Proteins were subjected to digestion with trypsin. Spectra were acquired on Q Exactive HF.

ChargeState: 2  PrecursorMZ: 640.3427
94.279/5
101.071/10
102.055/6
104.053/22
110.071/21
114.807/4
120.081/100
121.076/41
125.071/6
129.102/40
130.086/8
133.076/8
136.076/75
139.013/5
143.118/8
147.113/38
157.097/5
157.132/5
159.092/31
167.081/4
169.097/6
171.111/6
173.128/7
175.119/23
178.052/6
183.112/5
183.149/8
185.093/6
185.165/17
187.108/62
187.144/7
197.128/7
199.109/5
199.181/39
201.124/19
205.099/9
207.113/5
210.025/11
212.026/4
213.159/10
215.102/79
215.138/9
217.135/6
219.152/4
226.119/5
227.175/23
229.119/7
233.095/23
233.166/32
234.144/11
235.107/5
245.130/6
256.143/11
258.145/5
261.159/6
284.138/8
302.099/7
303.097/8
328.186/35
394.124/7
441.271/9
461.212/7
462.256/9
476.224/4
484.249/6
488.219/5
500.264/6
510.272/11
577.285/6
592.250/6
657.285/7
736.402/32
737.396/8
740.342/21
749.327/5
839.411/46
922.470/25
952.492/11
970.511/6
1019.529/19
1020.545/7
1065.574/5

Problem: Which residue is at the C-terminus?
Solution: The residue is lysine (K).

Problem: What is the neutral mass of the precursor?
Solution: M = (m/z − 1.00728) × 2 = 1278.671 Da.

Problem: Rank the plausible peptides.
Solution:
  DVLIVYDDLSK [0.99]

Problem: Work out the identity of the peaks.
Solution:
| m/z | ion |
|---|---|
| 129.10 | y1-H2O |
| 130.09 | y1-NH3 |
| 136.08 | Y immonium |
| 147.11 | y1 |
| 187.11 | a2 |
| 215.10 | b2 |
| 234.14 | y2 |
| 328.19 | b3 |
| 394.12 | int(YDD) |
| 441.27 | b4 |
| 462.26 | y4 |
| 577.29 | y5 |
| 740.34 | y6 |
| 839.41 | y7 |
| 952.49 | y8 |
| 1065.57 | y9 |